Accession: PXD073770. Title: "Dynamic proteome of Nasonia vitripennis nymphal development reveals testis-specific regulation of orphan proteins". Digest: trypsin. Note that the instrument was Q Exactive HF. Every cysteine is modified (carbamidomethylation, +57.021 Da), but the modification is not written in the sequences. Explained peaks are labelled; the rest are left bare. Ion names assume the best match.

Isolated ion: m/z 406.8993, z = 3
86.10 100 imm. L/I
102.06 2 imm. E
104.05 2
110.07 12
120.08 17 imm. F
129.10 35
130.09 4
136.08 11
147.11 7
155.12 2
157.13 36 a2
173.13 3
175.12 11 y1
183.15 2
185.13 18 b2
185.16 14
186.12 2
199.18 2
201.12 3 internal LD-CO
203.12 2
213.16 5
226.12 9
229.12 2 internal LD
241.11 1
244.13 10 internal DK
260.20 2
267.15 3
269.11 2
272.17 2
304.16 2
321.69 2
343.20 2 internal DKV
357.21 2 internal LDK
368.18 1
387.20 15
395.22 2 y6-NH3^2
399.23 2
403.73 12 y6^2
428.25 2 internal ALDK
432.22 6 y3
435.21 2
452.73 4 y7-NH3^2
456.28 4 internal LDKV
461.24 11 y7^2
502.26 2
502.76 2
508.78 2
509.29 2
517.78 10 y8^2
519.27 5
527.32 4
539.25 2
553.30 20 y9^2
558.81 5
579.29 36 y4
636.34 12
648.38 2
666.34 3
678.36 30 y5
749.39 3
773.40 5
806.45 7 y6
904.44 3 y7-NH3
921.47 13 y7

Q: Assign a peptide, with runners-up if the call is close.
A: IALDKVFQER [almost certain, 99%]